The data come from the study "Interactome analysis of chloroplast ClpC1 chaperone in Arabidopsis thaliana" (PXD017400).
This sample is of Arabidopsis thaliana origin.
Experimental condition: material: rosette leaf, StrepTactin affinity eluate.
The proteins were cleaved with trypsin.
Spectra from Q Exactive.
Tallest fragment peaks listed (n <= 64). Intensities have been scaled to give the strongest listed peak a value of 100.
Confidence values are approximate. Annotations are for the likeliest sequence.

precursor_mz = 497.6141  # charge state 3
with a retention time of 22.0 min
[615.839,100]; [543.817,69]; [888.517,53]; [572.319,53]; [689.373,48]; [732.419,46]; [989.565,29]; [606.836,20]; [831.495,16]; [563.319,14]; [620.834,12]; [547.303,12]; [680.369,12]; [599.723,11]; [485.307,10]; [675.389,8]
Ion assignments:
y5 547.30
y7 732.42
y8 831.50
y9 888.52
y10 989.57
y11^2+ 543.82
y12^2+ 572.32
y13^2+ 615.84
y14^2+ 689.37
y12-H2O^2+ 563.32
y13-H2O^2+ 606.84
y14-H2O^2+ 680.37
Potential peptides:
  IFSGPTGVGKSELAK 99%
Matched intensity: 92%
Cleavages seen: 9 of 14
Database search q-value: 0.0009